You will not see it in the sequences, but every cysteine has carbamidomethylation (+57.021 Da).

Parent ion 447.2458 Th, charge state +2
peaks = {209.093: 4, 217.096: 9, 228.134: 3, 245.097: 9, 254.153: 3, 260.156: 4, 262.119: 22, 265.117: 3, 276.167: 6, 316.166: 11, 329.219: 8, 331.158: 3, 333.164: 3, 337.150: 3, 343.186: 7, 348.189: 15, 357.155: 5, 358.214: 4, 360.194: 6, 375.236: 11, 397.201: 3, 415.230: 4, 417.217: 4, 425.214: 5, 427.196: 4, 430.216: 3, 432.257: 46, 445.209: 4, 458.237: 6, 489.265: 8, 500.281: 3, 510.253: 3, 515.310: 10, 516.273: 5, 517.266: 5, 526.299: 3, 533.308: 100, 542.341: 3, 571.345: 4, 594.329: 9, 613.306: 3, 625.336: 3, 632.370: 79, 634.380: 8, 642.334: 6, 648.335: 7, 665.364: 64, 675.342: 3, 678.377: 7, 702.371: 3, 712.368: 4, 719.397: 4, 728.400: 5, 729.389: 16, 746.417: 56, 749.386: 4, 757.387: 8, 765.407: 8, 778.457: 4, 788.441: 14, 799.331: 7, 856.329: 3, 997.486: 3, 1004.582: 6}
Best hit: FNVTGVTR (near certain)
Mass error: +0.4 ppm
Share of listed intensity explained: 51%
Bond coverage: 6 of 7
Order not shown by the fragments: T7-R8
Peak assignments: 262.12 -> b2, 276.17 -> y2, 375.24 -> y3, 415.23 -> y4-NH3, 432.26 -> y4, 445.21 -> b4-NH3, 516.27 -> y5-NH3, 533.31 -> y5, 632.37 -> y6, 728.40 -> y7-H2O, 729.39 -> y7-NH3, 746.42 -> y7

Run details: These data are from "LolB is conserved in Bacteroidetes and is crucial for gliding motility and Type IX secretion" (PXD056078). Sample species: Flavobacterium johnsoniae. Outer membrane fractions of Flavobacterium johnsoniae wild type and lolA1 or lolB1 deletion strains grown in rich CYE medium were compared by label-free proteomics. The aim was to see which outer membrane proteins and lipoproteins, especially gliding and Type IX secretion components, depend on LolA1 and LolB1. Protein cleavage by trypsin. Spectra from timsTOF Pro.